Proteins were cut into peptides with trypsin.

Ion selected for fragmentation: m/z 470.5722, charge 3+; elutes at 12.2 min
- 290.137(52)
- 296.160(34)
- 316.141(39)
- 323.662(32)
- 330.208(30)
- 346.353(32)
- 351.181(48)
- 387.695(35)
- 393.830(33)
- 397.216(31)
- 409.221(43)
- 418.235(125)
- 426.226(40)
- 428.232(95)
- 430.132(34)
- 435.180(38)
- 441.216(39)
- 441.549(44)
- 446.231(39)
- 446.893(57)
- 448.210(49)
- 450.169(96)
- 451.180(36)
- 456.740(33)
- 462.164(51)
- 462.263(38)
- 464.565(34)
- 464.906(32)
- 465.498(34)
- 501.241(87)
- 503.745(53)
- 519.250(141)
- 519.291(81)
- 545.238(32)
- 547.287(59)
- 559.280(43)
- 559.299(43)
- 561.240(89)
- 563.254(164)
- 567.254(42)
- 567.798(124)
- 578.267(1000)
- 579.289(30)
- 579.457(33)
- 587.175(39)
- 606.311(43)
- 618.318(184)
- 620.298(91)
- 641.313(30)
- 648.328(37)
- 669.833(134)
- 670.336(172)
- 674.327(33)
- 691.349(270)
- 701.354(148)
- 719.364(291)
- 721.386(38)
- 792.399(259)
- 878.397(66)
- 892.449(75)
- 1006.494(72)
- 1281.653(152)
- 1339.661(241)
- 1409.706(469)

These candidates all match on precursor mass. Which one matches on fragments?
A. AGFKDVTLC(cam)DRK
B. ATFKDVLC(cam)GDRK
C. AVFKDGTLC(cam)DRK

Answer: A

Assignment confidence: secure, 99%
Matched peaks:
351.181: b7-18^2
387.695: y6-18^2
418.235: y3
446.231: y7^2
446.893: y11^3
464.565: parent-18^3
464.906: parent-17^3
501.241: b5-18
503.745: y8^2
519.250: b5
559.280: y9-17^2
561.240: y4-17
567.798: y9^2
578.267: y4
618.318: b6
669.833: y11^2
670.336: y11^2 13C
674.327: y5-17
691.349: y5
701.354: b7-18
719.364: b7
792.399: y6
1006.494: y8
1281.653: y10
1409.706: parent